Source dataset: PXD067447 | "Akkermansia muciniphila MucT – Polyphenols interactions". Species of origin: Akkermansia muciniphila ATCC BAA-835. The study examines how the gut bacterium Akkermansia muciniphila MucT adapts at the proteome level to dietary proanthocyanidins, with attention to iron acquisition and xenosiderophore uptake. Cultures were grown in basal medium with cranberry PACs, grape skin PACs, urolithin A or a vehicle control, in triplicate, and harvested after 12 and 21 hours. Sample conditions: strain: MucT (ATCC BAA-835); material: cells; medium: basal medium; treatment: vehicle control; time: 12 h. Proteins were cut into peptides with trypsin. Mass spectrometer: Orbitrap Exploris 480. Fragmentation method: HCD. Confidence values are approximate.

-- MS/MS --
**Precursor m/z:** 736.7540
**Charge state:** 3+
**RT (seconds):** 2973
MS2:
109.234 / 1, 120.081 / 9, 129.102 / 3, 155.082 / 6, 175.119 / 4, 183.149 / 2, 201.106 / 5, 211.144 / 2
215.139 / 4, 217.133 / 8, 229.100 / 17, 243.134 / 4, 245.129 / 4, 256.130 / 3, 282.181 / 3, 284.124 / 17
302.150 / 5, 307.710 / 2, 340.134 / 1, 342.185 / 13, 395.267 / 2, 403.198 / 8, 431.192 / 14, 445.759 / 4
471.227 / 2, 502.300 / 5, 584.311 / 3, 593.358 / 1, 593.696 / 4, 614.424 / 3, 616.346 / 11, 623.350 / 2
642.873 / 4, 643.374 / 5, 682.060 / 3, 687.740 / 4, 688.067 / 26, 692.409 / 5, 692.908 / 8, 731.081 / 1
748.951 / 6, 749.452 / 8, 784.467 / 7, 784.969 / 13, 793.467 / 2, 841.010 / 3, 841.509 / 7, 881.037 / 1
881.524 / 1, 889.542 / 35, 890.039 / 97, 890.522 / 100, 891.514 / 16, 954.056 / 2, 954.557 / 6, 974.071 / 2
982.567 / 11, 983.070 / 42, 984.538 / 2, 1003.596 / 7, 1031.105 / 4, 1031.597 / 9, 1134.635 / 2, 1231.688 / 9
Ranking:
- FPGEPLAIVGLLSQGDVIARR (confidence 0.99)
Modified residues: none | Share of listed intensity explained: 30% | Bonds covered: 11 of 20 | Protein: Bifunctional protein PyrR (pyrR, B2ULR4) | Organism: Akkermansia muciniphila | Measured neutral mass: 2207.240 Da | Order not shown by the fragments: G10-D16, V17-R20
Ions assigned: 889.54 -> y17++, 284.12 -> internal PGE, 431.19 -> b4, 784.97 -> y15++ iso1, 982.57 -> y19++, 120.08 -> immonium F, 403.20 -> a4, 749.45 -> y14++ iso1, 217.13 -> a2, 692.91 -> y13++ iso1, 784.47 -> y15++, 748.95 -> y14++, 692.41 -> y13++, 302.15 -> b3, 643.37 -> y12++ iso1, 245.13 -> b2, 175.12 -> y1, 642.87 -> y12++, 1031.11 -> y20++, 282.18 -> internal PLA, 841.01 -> y16++, 307.71 -> y5++, 954.06 -> y18++, 395.27 -> internal PLAI, 731.08 -> precursor-NH3+++
Another precursor seems to contribute: LEPMLPGLSTLFR [z=2] - 243.13 -> b2, 471.23 -> b4, 584.31 -> b5, 623.35 -> y5, 1003.60 -> y9, 1134.64 -> y10, 1231.69 -> y11